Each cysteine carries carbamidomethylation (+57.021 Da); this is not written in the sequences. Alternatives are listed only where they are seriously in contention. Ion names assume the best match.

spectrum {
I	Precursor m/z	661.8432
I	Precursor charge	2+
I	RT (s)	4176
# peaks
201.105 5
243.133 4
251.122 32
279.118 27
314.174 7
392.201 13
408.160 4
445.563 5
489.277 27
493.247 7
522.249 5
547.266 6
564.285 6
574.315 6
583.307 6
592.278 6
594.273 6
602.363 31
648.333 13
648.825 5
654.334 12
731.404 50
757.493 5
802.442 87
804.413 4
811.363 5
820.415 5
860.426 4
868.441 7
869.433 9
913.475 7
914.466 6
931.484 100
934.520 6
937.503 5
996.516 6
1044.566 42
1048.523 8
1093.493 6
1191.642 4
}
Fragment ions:
y8 931.484
y7 802.442
y6 731.404
y9 1044.566
a2 251.122
y5 602.363
y4 489.277
b2 279.118
b3 392.201
y8-H2O 913.475
b5 592.278
y8-NH3 914.466
a5 564.285
y10 1191.642
int IE 243.133
Candidate sequences:
1. MFIEAELSNLR - 99%
Elemental formula: C58H95N15O18S
Error: +1.4 ppm
Intensity explained: 74%
Backbone bonds with an ion: 7 of 10
Measured neutral mass: 1321.672 Da
Stretches of unproven order: S8-R11

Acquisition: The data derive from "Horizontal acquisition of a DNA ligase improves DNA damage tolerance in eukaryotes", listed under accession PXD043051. Sample organism: Adineta vaga. Recorded for this sample: material: whole animal soluble protein extract. Protein cleavage by trypsin. Analysis was carried out on timsTOF Pro.